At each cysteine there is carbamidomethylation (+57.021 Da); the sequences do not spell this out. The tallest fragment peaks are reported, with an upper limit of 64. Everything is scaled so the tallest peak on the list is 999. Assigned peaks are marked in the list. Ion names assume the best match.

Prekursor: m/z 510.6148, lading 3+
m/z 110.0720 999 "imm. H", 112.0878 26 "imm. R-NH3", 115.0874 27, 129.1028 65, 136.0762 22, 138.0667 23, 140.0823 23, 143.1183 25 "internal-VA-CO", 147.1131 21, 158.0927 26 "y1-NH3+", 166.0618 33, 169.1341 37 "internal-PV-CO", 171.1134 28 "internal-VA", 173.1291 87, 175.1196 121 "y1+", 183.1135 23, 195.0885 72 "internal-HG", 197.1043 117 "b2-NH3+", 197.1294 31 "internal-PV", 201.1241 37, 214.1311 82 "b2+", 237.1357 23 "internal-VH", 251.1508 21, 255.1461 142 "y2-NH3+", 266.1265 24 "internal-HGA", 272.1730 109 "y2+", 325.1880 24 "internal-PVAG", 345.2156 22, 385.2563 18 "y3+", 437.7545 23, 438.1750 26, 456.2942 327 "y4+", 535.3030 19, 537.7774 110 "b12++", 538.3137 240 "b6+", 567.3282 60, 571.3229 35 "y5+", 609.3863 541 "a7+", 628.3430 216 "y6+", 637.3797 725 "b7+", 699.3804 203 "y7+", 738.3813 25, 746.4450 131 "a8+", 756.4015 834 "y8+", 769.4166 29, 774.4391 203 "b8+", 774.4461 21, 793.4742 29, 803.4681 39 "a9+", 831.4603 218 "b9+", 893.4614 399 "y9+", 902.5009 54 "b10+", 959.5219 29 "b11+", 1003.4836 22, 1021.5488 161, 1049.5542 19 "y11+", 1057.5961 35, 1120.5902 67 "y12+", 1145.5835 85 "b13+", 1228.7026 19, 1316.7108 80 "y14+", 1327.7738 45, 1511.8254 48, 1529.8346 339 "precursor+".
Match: GRPVAGVHGAGDALPR [99%]
Backbone bonds with an ion: 13 of 15 | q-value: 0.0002 | Organism: Streptomyces rimosus

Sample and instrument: Source species: Streptomyces rimosus subsp. rimosus. The sample: material: cells. Digested with trypsin. MS instrument: Q Exactive HF. Note that fragments of known charge are reported as if singly charged.